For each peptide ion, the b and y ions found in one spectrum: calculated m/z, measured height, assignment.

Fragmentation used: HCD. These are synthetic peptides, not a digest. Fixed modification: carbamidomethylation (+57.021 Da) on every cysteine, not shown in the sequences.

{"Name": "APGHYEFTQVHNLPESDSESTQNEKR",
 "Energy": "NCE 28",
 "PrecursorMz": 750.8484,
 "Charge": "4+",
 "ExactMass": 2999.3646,
 "mz_values": [175.119, 303.214, 363.178, 431.723, 526.241, 539.760, 546.299, 624.289, 634.296, 640.789, 657.312, 674.358, 691.318, 747.860, 753.837, 775.406, 810.379, 860.908, 862.438, 867.400, 935.930, 961.937, 991.480, 1005.453, 1031.458, 1069.974, 1078.512, 1130.526],
 "intensity_values": [22, 33, 22, 33, 11, 22, 33, 22, 22, 11, 22, 33, 56, 78, 100, 33, 33, 22, 56, 33, 22, 33, 11, 22, 11, 11, 22, 22],
 "assignment": ["y1", "y2", "b4", "y7++", "b5", "y9++", "y4", "y16+++", "b11++", "y11++", "y17+++", "y5", "b12++", "b13++", "y13++", "y6", "y14++", "b15++", "y7", "y15++", "y16++", "b17++", "y8", "b18++", "b9", "b19++", "y9", "b10"]}

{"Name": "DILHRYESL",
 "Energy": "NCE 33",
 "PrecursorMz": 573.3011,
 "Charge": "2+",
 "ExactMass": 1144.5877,
 "mz_values": [110.071, 132.102, 219.134, 229.118, 318.185, 342.202, 399.716, 402.704, 459.246, 464.238, 479.261, 507.754, 515.788, 635.362, 667.341, 798.426, 804.400, 917.484, 927.468],
 "intensity_values": [23, 16, 26, 70, 7, 5, 7, 81, 63, 40, 5, 19, 7, 9, 40, 2, 100, 70, 12],
 "assignment": ["immonium H", "y1", "y2", "b2", "b5++", "b3", "b6++", "y6++", "y7++", "b7++", "b4", "b8++", "y8++", "b5", "y5", "b6", "y6", "y7", "b7"]}

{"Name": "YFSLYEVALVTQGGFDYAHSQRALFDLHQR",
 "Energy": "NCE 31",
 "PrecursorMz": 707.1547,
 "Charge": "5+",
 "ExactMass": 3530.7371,
 "mz_values": [175.119, 303.178, 311.139, 398.171, 440.236, 503.267, 553.320, 578.323, 581.301, 619.643, 642.352, 668.347, 668.666, 674.318, 685.868, 687.673, 706.680, 749.367, 754.397, 783.049, 789.916, 803.361, 815.416, 816.072, 871.448, 877.446, 902.429, 906.450, 928.961, 955.473, 973.467, 999.537, 1002.495, 1031.006, 1031.510, 1059.517, 1086.551, 1123.546, 1174.070, 1223.604],
 "intensity_values": [21, 6, 21, 11, 6, 11, 39, 4, 10, 8, 8, 6, 4, 6, 31, 10, 55, 10, 27, 24, 31, 15, 11, 6, 34, 6, 17, 4, 28, 13, 17, 8, 10, 17, 18, 100, 6, 11, 11, 6],
 "assignment": ["y1", "y2", "b2", "b3", "y3", "y12+++", "y4", "y9++", "y14+++", "y15+++", "y10++", "y5", "y16+++", "b5", "y11++", "y17+++", "y18+++", "y19+++", "y12++", "y20+++", "y13++", "b6", "y6", "y21+++", "y14++", "y23+++", "b7", "b24+++", "y15++", "b25+++", "b8", "y8", "y16++", "y17++", "b27+++", "y18++", "b9", "y19++", "y20++", "y21++"]}

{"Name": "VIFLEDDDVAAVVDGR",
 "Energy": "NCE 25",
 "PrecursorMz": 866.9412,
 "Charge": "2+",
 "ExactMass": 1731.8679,
 "mz_values": [175.119, 213.160, 232.140, 347.167, 360.228, 446.236, 473.312, 545.304, 602.355, 616.341, 630.789, 687.378, 717.382, 760.865, 786.447, 832.409, 901.474, 947.436, 1016.501, 1046.504, 1117.541, 1131.528, 1188.578, 1260.570, 1287.647, 1373.654, 1520.723],
 "intensity_values": [4, 75, 35, 35, 83, 67, 20, 39, 18, 49, 4, 83, 6, 32, 22, 7, 21, 16, 26, 10, 9, 73, 9, 100, 9, 51, 40],
 "assignment": ["y1", "b2", "y2", "y3", "b3", "y4", "b4", "y5", "b5", "y6", "y12++", "y7", "b6", "y14++", "y8", "b7", "y9", "b8", "y10", "b9", "b10", "y11", "b11", "y12", "b12", "y13", "y14"]}

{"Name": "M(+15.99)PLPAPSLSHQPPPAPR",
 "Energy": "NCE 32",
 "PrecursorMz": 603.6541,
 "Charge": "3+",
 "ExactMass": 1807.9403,
 "mz_values": [175.119, 245.095, 269.161, 272.172, 317.687, 358.180, 440.262, 450.246, 493.762, 524.268, 526.269, 537.314, 588.298, 593.820, 634.367, 642.346, 677.865, 726.391, 762.426, 782.933, 831.460, 899.485, 910.470, 986.517, 1047.529, 1099.601, 1186.633, 1283.686],
 "intensity_values": [2, 33, 7, 4, 13, 44, 7, 3, 1, 3, 2, 14, 4, 2, 100, 43, 8, 55, 11, 6, 1, 5, 3, 5, 1, 1, 1, 3],
 "assignment": ["y1", "b2", "y5++", "y2", "y6++", "b3", "y4", "y8++", "y9++", "b10++", "b5", "y5", "b11++", "y11++", "y6", "y12++", "y13++", "y14++", "y7", "y15++", "y16++", "y8", "b9", "y9", "b10", "y10", "y11", "y12"]}

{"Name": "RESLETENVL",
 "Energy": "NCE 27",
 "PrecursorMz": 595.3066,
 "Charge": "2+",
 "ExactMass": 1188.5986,
 "mz_values": [132.102, 231.170, 423.204, 480.225, 486.267, 529.759, 615.310, 716.357, 845.400, 959.443, 1058.511],
 "intensity_values": [10, 9, 5, 14, 7, 28, 26, 16, 33, 100, 14],
 "assignment": ["y1", "y2", "b7++", "b8++", "b4", "b9++", "b5", "b6", "b7", "b8", "b9"]}

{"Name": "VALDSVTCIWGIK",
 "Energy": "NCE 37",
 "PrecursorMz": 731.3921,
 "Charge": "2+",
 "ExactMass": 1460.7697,
 "mz_values": [147.113, 171.113, 260.197, 284.197, 317.218, 399.224, 439.234, 486.256, 503.298, 616.382, 776.412, 877.460, 976.528, 1063.560, 1178.587, 1291.672, 1362.709],
 "intensity_values": [24, 100, 8, 6, 41, 6, 1, 5, 85, 19, 25, 71, 18, 31, 32, 8, 4],
 "assignment": ["y1", "b2", "y2", "b3", "y3", "b4", "y7++", "b5", "y4", "y5", "y6", "y7", "y8", "y9", "y10", "y11", "y12"]}